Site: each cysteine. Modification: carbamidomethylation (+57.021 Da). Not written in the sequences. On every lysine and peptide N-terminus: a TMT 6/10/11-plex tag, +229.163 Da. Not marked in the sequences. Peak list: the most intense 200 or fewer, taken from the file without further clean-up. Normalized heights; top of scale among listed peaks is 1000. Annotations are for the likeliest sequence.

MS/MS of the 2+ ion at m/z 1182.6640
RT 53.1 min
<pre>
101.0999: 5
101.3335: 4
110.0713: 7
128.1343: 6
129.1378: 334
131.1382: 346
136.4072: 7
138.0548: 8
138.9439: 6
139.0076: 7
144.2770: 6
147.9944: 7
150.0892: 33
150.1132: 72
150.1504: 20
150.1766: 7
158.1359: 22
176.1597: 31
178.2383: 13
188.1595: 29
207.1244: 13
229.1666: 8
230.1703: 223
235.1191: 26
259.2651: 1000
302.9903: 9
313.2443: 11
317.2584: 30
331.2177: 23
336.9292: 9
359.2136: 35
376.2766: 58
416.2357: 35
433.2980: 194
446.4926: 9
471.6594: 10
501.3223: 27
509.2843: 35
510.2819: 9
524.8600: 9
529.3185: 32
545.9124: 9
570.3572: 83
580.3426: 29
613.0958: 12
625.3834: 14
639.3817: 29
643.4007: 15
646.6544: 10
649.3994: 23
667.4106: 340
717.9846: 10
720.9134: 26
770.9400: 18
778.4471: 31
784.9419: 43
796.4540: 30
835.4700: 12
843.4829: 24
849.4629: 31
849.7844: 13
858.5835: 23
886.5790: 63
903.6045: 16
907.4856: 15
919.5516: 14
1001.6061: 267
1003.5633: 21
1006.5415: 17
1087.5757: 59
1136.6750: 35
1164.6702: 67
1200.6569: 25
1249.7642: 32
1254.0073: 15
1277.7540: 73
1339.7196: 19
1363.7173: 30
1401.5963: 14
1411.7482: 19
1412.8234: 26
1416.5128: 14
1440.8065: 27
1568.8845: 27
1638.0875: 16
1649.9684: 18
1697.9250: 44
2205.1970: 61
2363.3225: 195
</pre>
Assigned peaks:
376.2766: y1 +K
433.2980: y2 +G
570.3572: y3 +H
667.4106: y4 +P
796.4540: y5 +E
1087.5757: y7 +YQ
1200.6569: y8 +L
1363.7173: y9 +Y
1003.5633: y13++
359.2136: b1 +E
416.2357: b2 +G
529.3185: b3 +L
886.5790: b4 +K
1001.6061: b5 +D
1164.6702: b6 +Y
1277.7540: b7 +L
639.3817: b7++
1440.8065: b8 +Y
720.9134: b8++
1568.8845: b9 +Q
784.9419: b9++
1697.9250: b10 +E
849.4629: b10++
649.3994: y4-H2O
778.4471: y5-H2O
907.4856: y6-NH3
331.2177: a1
501.3223: a3
858.5835: a4
1136.6750: a6
1249.7642: a7
1412.8234: a8
207.1244: internal-PH-CO
235.1191: internal-PH
643.4007: internal-GLKD
110.0713: Imm-H
230.1703: whole tag
128.1343: reporter
129.1378: reporter
131.1382: reporter
Candidate: EGLKDYLYQEPHGK [very strong]
Elemental formula: C100[13C]12H173N22[15N]3O30
Precursor mass error: +1.7 ppm
Explained intensity: 59%
Bonds covered: 13 of 13
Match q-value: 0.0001
Protein match: Spore coat protein G (cotG, P39801)
Taxon: Bacillus subtilis
Observed mass: 2363.313 Da

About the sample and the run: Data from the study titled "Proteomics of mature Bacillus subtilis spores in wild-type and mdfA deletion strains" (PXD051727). Sample source (organism): Bacillus subtilis PY79. Sample conditions: strain: PY79; material: mature spores; extract: high pH reversed-phase peptide fraction; fraction: 4. Proteins were digested with trypsin. These spectra were measured on Orbitrap Fusion.